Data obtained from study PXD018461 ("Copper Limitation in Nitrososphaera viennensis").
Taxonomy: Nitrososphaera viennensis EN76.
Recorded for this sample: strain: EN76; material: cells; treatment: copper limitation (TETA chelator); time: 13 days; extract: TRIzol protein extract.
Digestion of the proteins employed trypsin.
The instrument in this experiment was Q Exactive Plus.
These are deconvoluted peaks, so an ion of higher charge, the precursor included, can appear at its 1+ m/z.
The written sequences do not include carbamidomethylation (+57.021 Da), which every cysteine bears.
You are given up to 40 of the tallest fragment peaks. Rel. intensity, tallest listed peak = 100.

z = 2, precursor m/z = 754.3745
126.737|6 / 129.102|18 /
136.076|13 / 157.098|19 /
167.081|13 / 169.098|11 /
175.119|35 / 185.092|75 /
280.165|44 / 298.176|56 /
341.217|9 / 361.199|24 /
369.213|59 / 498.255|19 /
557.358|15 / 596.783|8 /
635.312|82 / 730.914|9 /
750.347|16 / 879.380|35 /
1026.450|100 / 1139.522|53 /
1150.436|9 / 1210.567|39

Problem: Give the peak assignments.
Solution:
175.12 y1
361.20 y2
498.26 y3
635.31 y4
750.35 y5
879.38 y6
1026.45 y7
1139.52 y8
1210.57 y9
185.09 b2
298.18 b3
369.21 b4
596.78 y9-H2O^2+
167.08 b2-H2O
280.17 b3-H2O
157.10 a2
341.22 a4

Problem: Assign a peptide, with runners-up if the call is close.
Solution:
  PSIALFEDHHWR (very strong)